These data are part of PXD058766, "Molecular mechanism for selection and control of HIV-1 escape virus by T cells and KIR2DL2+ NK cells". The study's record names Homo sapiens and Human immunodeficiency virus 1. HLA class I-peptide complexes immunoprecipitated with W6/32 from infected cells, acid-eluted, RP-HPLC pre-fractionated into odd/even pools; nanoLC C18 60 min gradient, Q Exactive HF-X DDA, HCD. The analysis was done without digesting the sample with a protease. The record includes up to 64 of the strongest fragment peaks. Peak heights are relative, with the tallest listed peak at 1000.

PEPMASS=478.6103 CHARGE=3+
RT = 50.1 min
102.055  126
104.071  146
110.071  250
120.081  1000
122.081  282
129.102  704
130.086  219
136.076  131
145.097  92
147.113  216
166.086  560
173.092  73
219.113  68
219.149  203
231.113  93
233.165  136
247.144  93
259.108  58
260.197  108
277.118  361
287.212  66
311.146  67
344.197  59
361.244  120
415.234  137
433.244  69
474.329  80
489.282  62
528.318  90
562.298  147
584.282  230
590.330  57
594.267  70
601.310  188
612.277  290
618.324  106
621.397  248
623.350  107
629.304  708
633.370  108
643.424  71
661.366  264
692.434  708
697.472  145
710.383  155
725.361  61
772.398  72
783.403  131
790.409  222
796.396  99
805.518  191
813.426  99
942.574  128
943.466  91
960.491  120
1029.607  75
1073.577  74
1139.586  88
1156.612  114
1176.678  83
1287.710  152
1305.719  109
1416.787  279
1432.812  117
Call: KEFSHIAFLTIK (very strong)
PTMs: none
Elemental formula: C69H108N16O17
Calculated monoisotopic mass: 1432.8078 Da
Mass error: +0.9 ppm
Matched intensity: 60%
Bonds covered: 11 of 11
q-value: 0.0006
Source protein: Lysosomal protective protein (CTSA, P10619)
Organism: Homo sapiens
Residues the ladder does not order: none
Identified fragments:
m/z 147.113: y1
m/z 260.197: y2
m/z 361.244: y3
m/z 474.329: y4
m/z 621.397: y5
m/z 692.434: y6
m/z 805.518: y7
m/z 942.574: y8
m/z 1029.607: y9
m/z 1176.678: y10
m/z 1305.719: y11
m/z 629.304: b5
m/z 813.426: b7
m/z 960.491: b8
m/z 1073.577: b9
m/z 1287.710: b11
m/z 129.102: y1-H2O
m/z 130.086: y1-NH3
m/z 612.277: b5-NH3
m/z 725.361: b6-NH3
m/z 796.396: b7-NH3
m/z 943.466: b8-NH3
m/z 1156.612: b10-H2O
m/z 601.310: a5
m/z 219.113: int(AF)
m/z 259.108: int(EF-H2O)
m/z 277.118: int(EF)
m/z 433.244: int(AFLT)
m/z 102.055: Imm-E
m/z 110.071: Imm-H
m/z 120.081: Imm-F